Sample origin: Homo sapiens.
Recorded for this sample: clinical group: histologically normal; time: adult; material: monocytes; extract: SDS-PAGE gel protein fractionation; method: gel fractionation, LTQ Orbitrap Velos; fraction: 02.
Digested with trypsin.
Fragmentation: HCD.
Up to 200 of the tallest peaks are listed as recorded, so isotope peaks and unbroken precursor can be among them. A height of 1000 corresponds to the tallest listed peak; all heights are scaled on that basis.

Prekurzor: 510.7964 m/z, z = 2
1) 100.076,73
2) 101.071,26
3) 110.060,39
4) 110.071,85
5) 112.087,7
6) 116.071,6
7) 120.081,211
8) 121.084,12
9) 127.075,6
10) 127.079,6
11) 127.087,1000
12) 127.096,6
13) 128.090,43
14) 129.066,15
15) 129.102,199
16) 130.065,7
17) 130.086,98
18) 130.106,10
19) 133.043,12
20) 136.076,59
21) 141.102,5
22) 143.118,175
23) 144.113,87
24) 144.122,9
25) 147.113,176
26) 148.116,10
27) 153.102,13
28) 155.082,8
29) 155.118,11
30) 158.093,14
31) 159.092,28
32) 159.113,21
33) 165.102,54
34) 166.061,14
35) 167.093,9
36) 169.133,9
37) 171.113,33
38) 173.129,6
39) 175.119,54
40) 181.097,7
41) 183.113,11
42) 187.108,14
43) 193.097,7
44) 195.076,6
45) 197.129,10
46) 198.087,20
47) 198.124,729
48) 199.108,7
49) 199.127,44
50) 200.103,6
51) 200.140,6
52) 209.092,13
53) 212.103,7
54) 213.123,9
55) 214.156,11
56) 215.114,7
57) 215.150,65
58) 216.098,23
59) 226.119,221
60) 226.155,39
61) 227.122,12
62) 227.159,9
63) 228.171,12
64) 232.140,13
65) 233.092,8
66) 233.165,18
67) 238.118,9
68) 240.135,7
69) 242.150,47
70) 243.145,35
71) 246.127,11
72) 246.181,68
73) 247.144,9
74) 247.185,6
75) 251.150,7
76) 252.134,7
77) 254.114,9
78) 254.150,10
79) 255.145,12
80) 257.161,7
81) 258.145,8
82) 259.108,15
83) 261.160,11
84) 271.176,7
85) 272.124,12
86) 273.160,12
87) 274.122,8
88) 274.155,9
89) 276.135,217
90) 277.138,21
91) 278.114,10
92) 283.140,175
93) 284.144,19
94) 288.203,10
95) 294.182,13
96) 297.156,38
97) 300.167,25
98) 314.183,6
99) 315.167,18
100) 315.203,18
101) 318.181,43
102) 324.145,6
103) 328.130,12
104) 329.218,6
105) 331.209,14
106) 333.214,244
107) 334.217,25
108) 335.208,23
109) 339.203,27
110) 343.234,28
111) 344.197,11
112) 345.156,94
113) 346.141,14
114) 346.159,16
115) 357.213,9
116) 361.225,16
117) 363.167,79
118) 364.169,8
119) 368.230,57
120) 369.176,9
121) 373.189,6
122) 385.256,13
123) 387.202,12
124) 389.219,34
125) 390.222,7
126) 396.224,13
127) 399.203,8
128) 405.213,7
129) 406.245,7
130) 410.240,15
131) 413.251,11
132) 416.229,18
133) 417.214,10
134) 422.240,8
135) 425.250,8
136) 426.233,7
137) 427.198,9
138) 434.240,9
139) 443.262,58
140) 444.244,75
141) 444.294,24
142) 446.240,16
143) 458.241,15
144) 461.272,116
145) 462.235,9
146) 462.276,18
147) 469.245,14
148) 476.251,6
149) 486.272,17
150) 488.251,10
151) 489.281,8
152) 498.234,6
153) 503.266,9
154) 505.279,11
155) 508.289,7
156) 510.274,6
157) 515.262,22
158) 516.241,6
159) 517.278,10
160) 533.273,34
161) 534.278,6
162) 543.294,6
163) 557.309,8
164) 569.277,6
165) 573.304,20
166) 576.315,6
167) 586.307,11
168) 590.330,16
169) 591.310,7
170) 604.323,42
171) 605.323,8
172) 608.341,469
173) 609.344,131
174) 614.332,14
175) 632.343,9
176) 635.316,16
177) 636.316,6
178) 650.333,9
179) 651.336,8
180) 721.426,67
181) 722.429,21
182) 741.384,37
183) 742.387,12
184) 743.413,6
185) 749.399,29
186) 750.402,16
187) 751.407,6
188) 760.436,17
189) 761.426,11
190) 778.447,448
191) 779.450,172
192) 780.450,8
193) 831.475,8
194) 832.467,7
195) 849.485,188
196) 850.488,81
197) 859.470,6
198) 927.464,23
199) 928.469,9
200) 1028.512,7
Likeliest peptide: (+43.01)-KAGIFQSVK
Match confidence: 0.95
Could also be: none
Modifications: carbamylation on the N-terminus
Formula: C46H77N13O13
Mass error: +1.8 ppm
Explained intensity: 65%
Species: Homo sapiens
Fragment matches: Imm-Q at 101.071, Imm-F at 120.081, Imm-F 13C at 121.084, internal-AG at 129.066, y1-H2O at 129.102, y1-NH3 at 130.086, y1-H2O 13C at 130.106, internal-GI-CO at 143.118, a1 at 144.113, internal-GI-CO 13C at 144.122, y1 at 147.113, y1 13C at 148.116, internal-SV-CO at 159.113, internal-GI at 171.113, internal-SV at 187.108, internal-QS-H2O at 198.087, b4-H2O++ at 198.124, a2 at 215.150, internal-QS at 216.098, b2-NH3 at 226.119, b2-NH3 13C at 227.122, y2-H2O at 228.171, internal-IF-CO at 233.165, internal-AGI at 242.150, b2 at 243.145, y2 at 246.181, y2 13C at 247.185, internal-IF at 261.160, internal-FQ at 276.135, internal-FQ 13C at 277.138, b3-NH3 at 283.140, b3-NH3 13C at 284.144, internal-QSV-H2O at 297.156, b3 at 300.167, internal-QSV at 315.167, y3-H2O at 315.203, internal-GIF at 318.181, y3 at 333.214, y3 13C at 334.217, internal-FQS-H2O at 345.156, internal-FQS-H2O 13C at 346.159, internal-FQS at 363.167, internal-FQS 13C at 364.169, a4 at 385.256, internal-IFQ at 389.219, internal-IFQ 13C at 390.222, b4-NH3 at 396.224, b4 at 413.251, y4-H2O at 443.262, y4-NH3 at 444.244, internal-GIFQ at 446.240, y4 at 461.272, internal-FQSV at 462.235, y4 13C at 462.276, internal-IFQS at 476.251, b5-NH3 at 543.294, y5-H2O at 590.330, y5-NH3 at 591.310, y5 at 608.341, y5 13C at 609.344, y6 at 721.426, y6 13C at 722.429, y7-H2O at 760.436, y7-NH3 at 761.426, y7 at 778.447, y7 13C at 779.450, y7 13C2 at 780.450, y8-H2O at 831.475, y8 at 849.485, y8 13C at 850.488